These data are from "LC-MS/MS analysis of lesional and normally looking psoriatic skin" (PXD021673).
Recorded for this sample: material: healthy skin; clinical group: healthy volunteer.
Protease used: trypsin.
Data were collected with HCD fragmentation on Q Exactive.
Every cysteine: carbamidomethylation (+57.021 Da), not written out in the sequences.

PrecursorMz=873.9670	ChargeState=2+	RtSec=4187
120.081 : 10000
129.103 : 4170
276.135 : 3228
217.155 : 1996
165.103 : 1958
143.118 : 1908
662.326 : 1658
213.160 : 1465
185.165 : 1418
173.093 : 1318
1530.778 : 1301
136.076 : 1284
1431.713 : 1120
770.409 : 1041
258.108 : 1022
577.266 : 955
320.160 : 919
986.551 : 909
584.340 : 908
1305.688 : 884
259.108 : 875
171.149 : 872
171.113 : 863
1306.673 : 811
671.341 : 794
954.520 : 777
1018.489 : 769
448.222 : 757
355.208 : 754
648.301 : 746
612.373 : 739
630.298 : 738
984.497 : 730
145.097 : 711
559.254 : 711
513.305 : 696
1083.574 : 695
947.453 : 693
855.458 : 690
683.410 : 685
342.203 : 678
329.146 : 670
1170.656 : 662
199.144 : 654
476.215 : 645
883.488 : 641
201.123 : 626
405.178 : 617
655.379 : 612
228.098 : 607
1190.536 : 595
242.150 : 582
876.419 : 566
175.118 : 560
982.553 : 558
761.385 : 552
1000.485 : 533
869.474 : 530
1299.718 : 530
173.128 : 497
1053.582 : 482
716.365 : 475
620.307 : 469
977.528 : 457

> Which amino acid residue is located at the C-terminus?
Valine [V].

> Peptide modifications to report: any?
Nope.

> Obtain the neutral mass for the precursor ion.
1745.919 Da, where the mass equals 2 times (m/z − 1.00728).

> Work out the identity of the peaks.
120.081: imm F | 145.097: a2 | 173.093: b2 | 185.165: int. LV-CO | 199.144: y2-H2O | 213.160: int. LV | 217.155: y2 | 258.108: int. QE | 276.135: int. FQ | 320.160: b3 | 329.146: int. QEA | 405.178: int. FQE | 448.222: b4 | 476.215: int. AFQE | 559.254: b5-H2O | 577.266: b5 | 620.307: a6 | 630.298: b6-H2O | 648.301: b6 | 716.365: b14²⁺ | 761.385: b7 | 876.419: b8 | 947.453: b9 | 986.551: y10 | 1000.485: b10-H2O | 1018.489: b10 | 1170.656: y12 | 1190.536: b12 | 1299.718: y13 | 1431.713: b14 | 1530.778: b15

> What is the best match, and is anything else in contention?
TAFQEALDAAGDKLVVV (very strong, 99%)

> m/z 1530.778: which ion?
The ion at m/z 1530.778 is b15, corresponding to the first 15 residues (TAFQEALDAAGDKLV), charge 1+.

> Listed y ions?
y2, y10, y12 and y13.

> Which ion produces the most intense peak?
The signal at m/z 120.081 corresponds to imm F, namely the immonium ion of phenylalanine.